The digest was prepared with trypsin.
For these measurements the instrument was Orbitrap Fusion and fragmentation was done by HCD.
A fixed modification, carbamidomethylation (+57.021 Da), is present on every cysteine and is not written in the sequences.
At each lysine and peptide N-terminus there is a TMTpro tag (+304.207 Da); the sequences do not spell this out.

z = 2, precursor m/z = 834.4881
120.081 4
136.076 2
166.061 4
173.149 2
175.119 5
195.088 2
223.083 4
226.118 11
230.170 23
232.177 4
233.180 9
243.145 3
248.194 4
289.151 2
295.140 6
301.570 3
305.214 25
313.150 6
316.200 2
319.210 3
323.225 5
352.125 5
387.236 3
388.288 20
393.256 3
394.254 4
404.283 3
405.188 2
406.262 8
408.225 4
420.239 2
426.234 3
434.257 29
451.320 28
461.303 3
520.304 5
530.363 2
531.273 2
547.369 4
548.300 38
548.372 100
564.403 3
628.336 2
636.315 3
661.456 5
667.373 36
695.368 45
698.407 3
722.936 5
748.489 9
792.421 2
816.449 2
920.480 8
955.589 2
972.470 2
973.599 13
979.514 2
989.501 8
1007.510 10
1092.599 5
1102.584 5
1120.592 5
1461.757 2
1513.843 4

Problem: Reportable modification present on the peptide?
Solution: No reportable modification.

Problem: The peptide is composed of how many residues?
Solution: A total of 9 residues.

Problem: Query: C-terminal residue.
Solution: Lysine (K)

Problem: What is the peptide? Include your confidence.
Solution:
1. ENFPQSLPK [firm, 99%]

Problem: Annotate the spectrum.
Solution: imm(F) = 120.081, int(PQ) = 226.118, int(PQS-H2O) = 295.140, whole tag = 305.214, int(PQS) = 313.150, a1 = 406.262, int(PQSL) = 426.234, b1 = 434.257, y1 = 451.320, a2 = 520.304, y2-H2O = 530.363, b2-NH3 = 531.273, b2 = 548.300, y2 = 548.372, y3 = 661.456, a3 = 667.373, b3 = 695.368, y4 = 748.489, b4 = 792.421, b5 = 920.480, y6-H2O = 955.589, y6 = 973.599, a6 = 979.514, b6-H2O = 989.501, b6 = 1007.510, a7 = 1092.599, b7-H2O = 1102.584, b7 = 1120.592

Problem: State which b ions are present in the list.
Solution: b1, b2, b3, b4, b5, b6 and b7.

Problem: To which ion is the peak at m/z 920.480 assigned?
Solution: For m/z 920.480, the assignment is b5: the first 5 residues (ENFPQ), charge 1+.

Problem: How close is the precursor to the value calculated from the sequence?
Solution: The error is +4.6 ppm relative to the theoretical m/z of 834.4843.

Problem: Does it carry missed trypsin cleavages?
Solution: None.